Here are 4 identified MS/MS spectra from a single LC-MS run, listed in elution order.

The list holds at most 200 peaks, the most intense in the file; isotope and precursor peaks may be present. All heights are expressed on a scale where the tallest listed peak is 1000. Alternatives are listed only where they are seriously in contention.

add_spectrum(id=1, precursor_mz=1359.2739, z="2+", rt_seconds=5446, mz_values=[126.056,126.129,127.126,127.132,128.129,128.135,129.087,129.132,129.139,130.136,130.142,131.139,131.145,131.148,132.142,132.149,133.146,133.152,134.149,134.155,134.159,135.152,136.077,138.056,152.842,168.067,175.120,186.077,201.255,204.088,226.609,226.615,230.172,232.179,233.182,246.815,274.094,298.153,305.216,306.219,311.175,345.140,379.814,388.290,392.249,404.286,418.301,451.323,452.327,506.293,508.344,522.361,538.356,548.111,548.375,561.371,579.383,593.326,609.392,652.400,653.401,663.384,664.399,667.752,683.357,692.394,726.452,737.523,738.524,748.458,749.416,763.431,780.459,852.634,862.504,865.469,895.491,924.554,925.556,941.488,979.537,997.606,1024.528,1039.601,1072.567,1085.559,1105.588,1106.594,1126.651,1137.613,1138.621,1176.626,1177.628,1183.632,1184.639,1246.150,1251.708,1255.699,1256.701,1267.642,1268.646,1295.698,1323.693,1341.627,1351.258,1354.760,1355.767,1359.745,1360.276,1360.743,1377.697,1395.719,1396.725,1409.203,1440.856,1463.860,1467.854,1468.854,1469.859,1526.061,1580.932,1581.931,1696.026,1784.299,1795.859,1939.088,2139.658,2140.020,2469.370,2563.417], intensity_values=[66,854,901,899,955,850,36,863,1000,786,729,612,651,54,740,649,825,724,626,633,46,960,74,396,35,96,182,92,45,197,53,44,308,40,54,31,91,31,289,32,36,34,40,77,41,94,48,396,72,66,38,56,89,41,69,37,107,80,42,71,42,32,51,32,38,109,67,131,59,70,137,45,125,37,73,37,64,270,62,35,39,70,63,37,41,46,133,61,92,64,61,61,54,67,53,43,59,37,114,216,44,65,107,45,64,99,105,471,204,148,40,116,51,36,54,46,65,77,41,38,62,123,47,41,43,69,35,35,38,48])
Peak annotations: 451.323 y1 +K[TMTpro], 538.356 y2 +S, 652.400 y3 +N, 780.459 y4 +Q, 895.491 y5 +D, 1024.528 y6 +E, 1137.613 y7 +L, 737.523 b1 +[TMTpro]-K[TMTpro], 997.606 b3 +ME, 1126.651 b4 +E, 1255.699 b5 +E, 1354.760 b6 +V, 1467.854 b7 +L, 1580.932 b8 +L, 763.431 y4-NH3, 305.216 cleaved tag, 126.129 reporter ion, 127.126 reporter ion, 127.132 reporter ion, 128.129 reporter ion, 128.135 reporter ion, 129.132 reporter ion, 129.139 reporter ion, 130.136 reporter ion, 130.142 reporter ion, 131.139 reporter ion, 131.145 reporter ion, 131.148 reporter ion, 132.142 reporter ion, 132.149 reporter ion, 133.146 reporter ion, 133.152 reporter ion, 134.149 reporter ion, 134.155 reporter ion, 134.159 reporter ion, 135.152 reporter ion, 306.219 cleaved tag+i, 452.327 y1+i, 653.401 y3+i, 738.524 b1+i, 1138.621 y7+i, 1355.767 b6+i, 1468.854 b7+i, 1469.859 b7+2i
Peptide call: [TMTpro]-K[TMTpro]MEEEVLLLEDQNSK[TMTpro] (very strong)

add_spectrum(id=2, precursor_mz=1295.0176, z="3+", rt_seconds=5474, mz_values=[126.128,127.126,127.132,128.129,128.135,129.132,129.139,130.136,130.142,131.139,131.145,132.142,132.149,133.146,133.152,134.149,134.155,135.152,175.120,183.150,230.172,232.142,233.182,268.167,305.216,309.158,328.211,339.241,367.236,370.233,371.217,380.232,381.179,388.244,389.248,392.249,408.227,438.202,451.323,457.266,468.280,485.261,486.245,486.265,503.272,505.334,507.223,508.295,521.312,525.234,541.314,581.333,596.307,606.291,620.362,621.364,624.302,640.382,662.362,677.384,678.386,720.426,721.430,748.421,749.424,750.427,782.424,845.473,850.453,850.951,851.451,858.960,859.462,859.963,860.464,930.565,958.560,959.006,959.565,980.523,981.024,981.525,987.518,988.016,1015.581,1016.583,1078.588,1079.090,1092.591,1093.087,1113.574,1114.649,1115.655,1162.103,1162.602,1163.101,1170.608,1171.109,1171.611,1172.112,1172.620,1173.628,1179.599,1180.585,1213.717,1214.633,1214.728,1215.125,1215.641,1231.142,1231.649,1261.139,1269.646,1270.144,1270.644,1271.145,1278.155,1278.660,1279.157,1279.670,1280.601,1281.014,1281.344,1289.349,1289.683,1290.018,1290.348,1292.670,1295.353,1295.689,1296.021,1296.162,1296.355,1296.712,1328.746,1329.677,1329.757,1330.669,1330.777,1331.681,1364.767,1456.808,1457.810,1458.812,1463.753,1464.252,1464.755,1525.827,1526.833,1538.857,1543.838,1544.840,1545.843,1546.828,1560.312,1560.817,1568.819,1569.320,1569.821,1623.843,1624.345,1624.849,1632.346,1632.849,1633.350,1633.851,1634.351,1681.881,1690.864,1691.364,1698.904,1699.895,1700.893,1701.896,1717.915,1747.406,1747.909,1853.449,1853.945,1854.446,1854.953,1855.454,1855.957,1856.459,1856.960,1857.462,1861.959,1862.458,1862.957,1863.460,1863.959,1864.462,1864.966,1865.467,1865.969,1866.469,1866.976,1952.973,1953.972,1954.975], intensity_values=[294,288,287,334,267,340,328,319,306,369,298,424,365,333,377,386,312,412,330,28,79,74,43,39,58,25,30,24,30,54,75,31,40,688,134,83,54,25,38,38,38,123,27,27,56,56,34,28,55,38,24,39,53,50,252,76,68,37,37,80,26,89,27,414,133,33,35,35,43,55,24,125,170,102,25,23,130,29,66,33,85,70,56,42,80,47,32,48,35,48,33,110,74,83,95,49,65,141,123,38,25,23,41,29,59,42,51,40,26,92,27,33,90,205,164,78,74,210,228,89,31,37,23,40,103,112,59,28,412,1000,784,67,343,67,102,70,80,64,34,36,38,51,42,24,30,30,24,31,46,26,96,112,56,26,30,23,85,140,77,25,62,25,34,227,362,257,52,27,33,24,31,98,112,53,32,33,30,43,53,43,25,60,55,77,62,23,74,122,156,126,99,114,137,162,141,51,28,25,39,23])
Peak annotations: 175.120 y1 +R, 388.244 y3 +GR, 503.272 y4 +D, 858.960 y16(2+), 980.523 y19(2+) +GSV, 1170.608 y23(2+), 1278.155 y25(2+) +QS, 1632.346 y33(2+), 392.249 b1 +[TMTpro]-S, 505.334 b2 +L, 620.362 b3 +D, 677.384 b4 +G, 748.421 b5 +A, 845.473 b6 +P, 958.560 b7 +I, 1015.581 b8 +G, 1114.649 b9 +V, 1213.717 b10 +V, 1328.746 b11 +D, 1456.808 b12 +Q, 1543.838 b13 +S, 370.233 y3-H2O, 371.217 y3-NH3, 485.261 y4-H2O, 486.245 y4-NH3, 1292.670 y11-NH3, 1544.840 y14-H2O, 1698.904 y16-H2O, 1699.895 y16-NH3, 850.453 y16-NH3(2+), 1113.574 y22-NH3(2+), 1162.103 y23-NH3(2+), 1269.646 y25-NH3(2+), 1525.827 b13-H2O, 720.426 a5, 930.565 a7, 1289.349 prec-NH3(3+), 268.167 int. PIG, 309.158 int. PGPG, 367.236 int. PIGV, 381.179 int. PPGE, 408.227 int. PGPGV, 438.202 int. PPGEG, 521.312 int. PGPGVI, 525.234 int. PPGEGS, 581.333 int. PIGVVD, 305.216 cleaved tag, 126.128 reporter ion, 127.126 reporter ion, 127.132 reporter ion, 128.129 reporter ion, 128.135 reporter ion, 129.132 reporter ion, 129.139 reporter ion, 130.136 reporter ion, 130.142 reporter ion, 131.139 reporter ion, 131.145 reporter ion, 132.142 reporter ion, 132.149 reporter ion, 133.146 reporter ion, 133.152 reporter ion, 134.149 reporter ion, 134.155 reporter ion, 135.152 reporter ion, 389.248 y3+i, 486.265 y4-H2O+i, 621.364 b3+i, 678.386 b4+i, 721.430 a5+i, 749.424 b5+i, 750.427 b5+2i, 850.951 y16-NH3(2+)+i, 851.451 y16-NH3(2+)+2i, 859.462 y16(2+)+i, 859.963 y16(2+)+2i, 860.464 y16(2+)+3i, 959.565 b7+i, 1016.583 b8+i, 1115.655 b9+i, 1162.602 y23-NH3(2+)+i, 1163.101 y23-NH3(2+)+2i, 1171.109 y23(2+)+i, 1171.611 y23(2+)+2i, 1172.112 y23(2+)+3i, 1214.728 b10+i, 1270.144 y25-NH3(2+)+i, 1270.644 y25-NH3(2+)+2i, 1271.145 y25-NH3(2+)+3i, 1278.660 y25(2+)+i, 1279.157 y25(2+)+2i, 1289.683 prec-NH3(3+)+i, 1290.018 prec-NH3(3+)+2i, 1290.348 prec-NH3(3+)+3i, 1329.757 b11+i, 1457.810 b12+i, 1458.812 b12+2i, 1526.833 b13-H2O+i, 1545.843 y14-H2O+i, 1700.893 y16-NH3+i, 1701.896 y16-NH3+2i
Peptide call: [TMTpro]-SLDGAPIGVVDQSPPGEGSVPGPGVISYTTIQDGRR (very strong)

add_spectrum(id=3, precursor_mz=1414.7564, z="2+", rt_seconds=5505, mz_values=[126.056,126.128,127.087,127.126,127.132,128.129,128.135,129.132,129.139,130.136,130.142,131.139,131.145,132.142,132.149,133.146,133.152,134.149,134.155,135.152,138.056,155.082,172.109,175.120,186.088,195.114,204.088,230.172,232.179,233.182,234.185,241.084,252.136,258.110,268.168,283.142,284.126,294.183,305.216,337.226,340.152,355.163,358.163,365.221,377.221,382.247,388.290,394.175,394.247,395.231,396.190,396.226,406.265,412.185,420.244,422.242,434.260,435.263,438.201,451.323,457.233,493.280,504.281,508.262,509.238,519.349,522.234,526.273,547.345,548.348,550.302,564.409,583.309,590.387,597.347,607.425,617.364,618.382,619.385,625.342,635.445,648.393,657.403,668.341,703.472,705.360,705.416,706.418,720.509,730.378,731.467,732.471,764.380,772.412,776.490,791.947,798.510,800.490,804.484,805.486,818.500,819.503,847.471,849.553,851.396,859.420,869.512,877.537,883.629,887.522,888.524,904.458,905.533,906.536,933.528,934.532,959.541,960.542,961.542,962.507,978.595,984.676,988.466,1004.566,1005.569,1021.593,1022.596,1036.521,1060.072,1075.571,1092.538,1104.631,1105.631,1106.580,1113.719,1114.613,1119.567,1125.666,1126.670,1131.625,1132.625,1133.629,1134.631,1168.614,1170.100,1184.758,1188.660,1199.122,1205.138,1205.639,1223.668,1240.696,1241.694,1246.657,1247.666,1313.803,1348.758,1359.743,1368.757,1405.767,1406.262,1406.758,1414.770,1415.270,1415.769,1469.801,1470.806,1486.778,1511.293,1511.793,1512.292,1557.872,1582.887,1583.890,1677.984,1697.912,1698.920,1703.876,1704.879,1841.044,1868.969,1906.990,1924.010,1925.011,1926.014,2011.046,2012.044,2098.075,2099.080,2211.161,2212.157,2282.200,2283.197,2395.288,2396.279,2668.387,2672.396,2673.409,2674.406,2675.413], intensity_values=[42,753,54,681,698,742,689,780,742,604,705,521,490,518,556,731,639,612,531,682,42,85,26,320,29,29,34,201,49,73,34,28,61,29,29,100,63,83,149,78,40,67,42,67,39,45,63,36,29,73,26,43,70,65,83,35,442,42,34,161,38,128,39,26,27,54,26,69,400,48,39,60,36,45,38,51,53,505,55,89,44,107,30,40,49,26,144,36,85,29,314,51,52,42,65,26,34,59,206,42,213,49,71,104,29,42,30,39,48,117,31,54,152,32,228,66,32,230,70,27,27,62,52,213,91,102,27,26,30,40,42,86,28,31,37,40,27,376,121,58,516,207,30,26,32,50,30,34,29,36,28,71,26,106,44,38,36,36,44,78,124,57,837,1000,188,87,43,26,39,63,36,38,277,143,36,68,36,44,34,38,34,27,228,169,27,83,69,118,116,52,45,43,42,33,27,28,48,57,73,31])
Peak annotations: 175.120 y1 +R, 504.281 y4 +ITD, 617.364 y5 +I, 960.542 y8 +TIE, 1075.571 y9 +D, 1188.660 y10 +I, 1677.984 y12 +GK[TMTpro], 1841.044 y13 +Y, 1205.138 y17(2+), 420.244 b1 +[TMTpro]-D, 583.309 b2 +Y, 730.378 b3 +F, 859.420 b4 +E, 988.466 b5 +E, 1868.969 b10, 1106.580 b13(2+) +TIE, 305.216 cleaved tag, 126.128 reporter ion, 127.126 reporter ion, 127.132 reporter ion, 128.129 reporter ion, 128.135 reporter ion, 129.132 reporter ion, 129.139 reporter ion, 130.136 reporter ion, 130.142 reporter ion, 131.139 reporter ion, 131.145 reporter ion, 132.142 reporter ion, 132.149 reporter ion, 133.146 reporter ion, 133.152 reporter ion, 134.149 reporter ion, 134.155 reporter ion, 135.152 reporter ion, 961.542 y8+i, 1205.639 y17(2+)+i
Peptide call: [TMTpro]-DYFEEYGK[TMTpro]IDTIEIITDR (strong)

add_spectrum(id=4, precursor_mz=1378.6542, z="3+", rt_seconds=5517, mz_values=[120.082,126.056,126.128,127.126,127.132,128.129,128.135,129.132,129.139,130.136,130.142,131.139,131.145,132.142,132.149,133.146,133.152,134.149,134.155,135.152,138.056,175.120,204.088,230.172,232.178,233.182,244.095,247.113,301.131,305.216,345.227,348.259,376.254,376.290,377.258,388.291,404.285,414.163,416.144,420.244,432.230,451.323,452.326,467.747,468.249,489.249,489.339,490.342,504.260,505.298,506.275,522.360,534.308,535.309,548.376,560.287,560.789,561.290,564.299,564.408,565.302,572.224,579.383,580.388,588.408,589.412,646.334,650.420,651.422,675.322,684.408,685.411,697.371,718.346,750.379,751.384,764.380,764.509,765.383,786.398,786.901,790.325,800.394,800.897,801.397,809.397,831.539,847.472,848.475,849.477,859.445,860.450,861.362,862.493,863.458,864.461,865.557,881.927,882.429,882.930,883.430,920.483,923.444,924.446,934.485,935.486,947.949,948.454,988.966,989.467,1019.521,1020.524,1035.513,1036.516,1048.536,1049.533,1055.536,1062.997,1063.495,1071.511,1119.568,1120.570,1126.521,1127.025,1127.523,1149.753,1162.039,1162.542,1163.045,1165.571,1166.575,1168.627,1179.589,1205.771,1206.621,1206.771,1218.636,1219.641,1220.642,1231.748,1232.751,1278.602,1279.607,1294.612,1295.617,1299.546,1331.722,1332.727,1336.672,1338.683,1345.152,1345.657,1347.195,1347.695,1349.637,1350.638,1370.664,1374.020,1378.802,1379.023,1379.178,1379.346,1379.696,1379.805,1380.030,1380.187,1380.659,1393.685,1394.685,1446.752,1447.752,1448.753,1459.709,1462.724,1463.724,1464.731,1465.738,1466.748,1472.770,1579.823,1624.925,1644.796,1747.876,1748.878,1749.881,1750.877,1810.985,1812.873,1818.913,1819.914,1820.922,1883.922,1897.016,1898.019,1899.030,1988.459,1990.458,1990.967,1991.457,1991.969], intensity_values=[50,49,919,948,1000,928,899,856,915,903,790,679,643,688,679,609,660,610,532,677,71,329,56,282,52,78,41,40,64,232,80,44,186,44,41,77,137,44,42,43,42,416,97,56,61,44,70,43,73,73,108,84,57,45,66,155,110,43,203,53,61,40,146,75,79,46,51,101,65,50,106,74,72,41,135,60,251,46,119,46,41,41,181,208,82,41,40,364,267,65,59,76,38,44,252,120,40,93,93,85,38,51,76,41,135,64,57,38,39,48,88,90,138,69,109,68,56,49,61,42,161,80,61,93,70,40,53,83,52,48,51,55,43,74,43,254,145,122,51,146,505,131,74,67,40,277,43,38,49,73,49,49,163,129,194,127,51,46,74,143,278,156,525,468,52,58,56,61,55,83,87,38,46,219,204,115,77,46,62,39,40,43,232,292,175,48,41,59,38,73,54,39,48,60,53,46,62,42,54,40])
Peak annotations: 175.120 y1 +R, 506.275 y4 +PFS, 564.299 b3 +[TMTpro]-GSD, 750.379 b4 +W, 863.458 b5 +L, 920.483 b6 +G, 1035.513 b7 +D, 1278.602 b9 +QD, 1349.637 b10 +A, 1462.724 b11 +I, 800.394 b12(2+) +H, 881.927 b13(2+) +Y, 1126.521 b17(2+), 1162.039 b18(2+) +A, 489.249 y4-NH3, 646.334 y6-CH4SO, 809.397 y7-CH4SO, 923.444 y8-CH4SO, 1165.571 y10-CH4SO, 1294.612 y11-CH4SO, 1393.685 y12-CH4SO, 1747.876 y16-CH4SO, 1818.913 y17-CH4SO, 988.966 b15-H2O(2+), 416.144 int. GDQD, 120.082 imm(F), 305.216 cleaved tag, 126.128 reporter ion, 127.126 reporter ion, 127.132 reporter ion, 128.129 reporter ion, 128.135 reporter ion, 129.132 reporter ion, 129.139 reporter ion, 130.136 reporter ion, 130.142 reporter ion, 131.139 reporter ion, 131.145 reporter ion, 132.142 reporter ion, 132.149 reporter ion, 133.146 reporter ion, 133.152 reporter ion, 134.149 reporter ion, 134.155 reporter ion, 135.152 reporter ion, 565.302 b3+i, 751.384 b4+i, 800.897 b12(2+)+i, 801.397 b12(2+)+2i, 864.461 b5+i, 882.429 b13(2+)+i, 882.930 b13(2+)+2i, 883.430 b13(2+)+3i, 924.446 y8-CH4SO+i, 989.467 b15-H2O(2+)+i, 1036.516 b7+i, 1127.025 b17(2+)+i, 1127.523 b17(2+)+2i, 1162.542 b18(2+)+i, 1163.045 b18(2+)+2i, 1166.575 y10-CH4SO+i, 1279.607 b9+i, 1295.617 y11-CH4SO+i, 1350.638 b10+i, 1394.685 y12-CH4SO+i, 1463.724 b11+i, 1464.731 b11+2i, 1465.738 b11+3i, 1748.878 y16-CH4SO+i, 1749.881 y16-CH4SO+2i, 1750.877 y16-CH4SO+3i, 1819.914 y17-CH4SO+i, 1820.922 y17-CH4SO+2i
Peptide call: [TMTpro]-GSDWLGDQDAIHYMTEQAPASVVELENYGM[Oxidation]PFSR (strong)

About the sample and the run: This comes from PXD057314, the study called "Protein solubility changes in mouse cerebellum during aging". Organism: Mus musculus. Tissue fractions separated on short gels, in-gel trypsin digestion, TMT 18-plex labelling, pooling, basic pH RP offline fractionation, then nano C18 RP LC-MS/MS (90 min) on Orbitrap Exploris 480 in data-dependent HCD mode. Sample conditions: run type: fraction series; material: cerebellum; fraction: 64. Digestion was done with trypsin. Spectra from Orbitrap Exploris 480, fragmentation method HCD.